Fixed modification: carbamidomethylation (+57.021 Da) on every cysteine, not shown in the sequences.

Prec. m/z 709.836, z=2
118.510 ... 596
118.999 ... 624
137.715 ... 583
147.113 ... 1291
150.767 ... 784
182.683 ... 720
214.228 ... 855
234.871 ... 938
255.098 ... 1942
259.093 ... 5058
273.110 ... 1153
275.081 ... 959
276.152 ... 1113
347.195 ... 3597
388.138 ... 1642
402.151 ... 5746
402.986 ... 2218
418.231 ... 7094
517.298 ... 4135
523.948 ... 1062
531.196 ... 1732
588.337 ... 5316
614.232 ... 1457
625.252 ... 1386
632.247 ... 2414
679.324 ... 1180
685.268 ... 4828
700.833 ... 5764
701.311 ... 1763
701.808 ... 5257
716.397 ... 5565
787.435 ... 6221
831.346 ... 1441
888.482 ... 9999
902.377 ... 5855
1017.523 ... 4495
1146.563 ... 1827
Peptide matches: {"[Acetyl]-TEEETAQAVAAEK": "99%"}
Calculated mass: 1417.6573 Da; Bonds covered: 10 of 12; Protein match: PiggyBac transposable element-derived protein 1 (PGBD1, Q96JS3); Organism: Homo sapiens; Neutral mass: 1417.657 Da; Order taken from the database: T1-E2, A11-E12
Matched peaks:
147.113  y1
255.098  b2-H2O
259.093  internal EE
273.110  b2
347.195  y3
388.138  internal EEE
402.151  b3
418.231  y4
517.298  y5
531.196  b4
588.337  y6
614.232  b5-H2O
632.247  b5
685.268  b6-H2O
700.833  p-H2O(2+)
716.397  y7
787.435  y8
831.346  b7
888.482  y9
902.377  b8
1017.523  y10
1146.563  y11

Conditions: Sample origin: Homo sapiens. Protein digestion was performed with trypsin. Fragmentation = HCD.